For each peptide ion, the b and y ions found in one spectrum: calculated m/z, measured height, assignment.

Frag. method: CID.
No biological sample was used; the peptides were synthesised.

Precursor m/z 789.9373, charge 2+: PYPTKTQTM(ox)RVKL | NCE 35
> 260.197|3 = y2
> 261.123|3 = b2
> 459.224|1 = b4
> 515.366|3 = y4
> 560.829|4 = y9(2+)
> 587.319|4 = b5
> 610.808|3 = b10(2+)
> 611.353|1 = y10(2+)
> 660.342|100 = b11(2+)
> 662.402|3 = y5
> 688.366|3 = b6
> 724.390|54 = b12(2+)
> 741.411|7 = y12(2+)
> 763.449|6 = y6
> 816.425|1 = b7
> 891.508|3 = y7
> 992.556|15 = y8
> 1120.651|3 = y9
> 1221.698|3 = y10
> 1318.751|6 = y11
> 1319.678|7 = b11

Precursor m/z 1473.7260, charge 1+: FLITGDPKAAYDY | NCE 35
> 531.209|9 = y4
> 602.246|1 = y5
> 647.340|4 = b6
> 730.341|1 = y6
> 827.393|100 = y7
> 872.488|2 = b8
> 943.525|9 = b9
> 999.442|1 = y9
> 1014.562|13 = b10
> 1100.490|3 = y10
> 1177.625|10 = b11
> 1213.573|3 = y11
> 1292.652|33 = b12

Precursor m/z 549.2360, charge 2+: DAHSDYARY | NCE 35
> 182.081|2 = y1
> 324.130|14 = b3
> 338.182|2 = y2
> 409.219|5 = y3
> 411.162|5 = b4
> 456.204|100 = y7(2+)
> 458.699|18 = b8(2+)
> 491.723|24 = y8(2+)
> 526.189|10 = b5
> 572.283|18 = y4
> 687.310|17 = y5
> 689.253|2 = b6
> 760.290|2 = b7
> 774.342|54 = y6
> 911.401|2 = y7
> 916.391|1 = b8

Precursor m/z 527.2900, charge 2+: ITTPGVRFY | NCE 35
> 215.139|14 = b2
> 316.187|6 = b3
> 369.700|20 = y6(2+)
> 420.224|74 = y7(2+)
> 436.753|3 = b8(2+)
> 470.261|3 = b5
> 485.251|11 = y3
> 569.329|3 = b6
> 641.341|6 = y5
> 738.393|100 = y6
> 839.441|51 = y7
> 872.499|6 = b8
> 940.489|3 = y8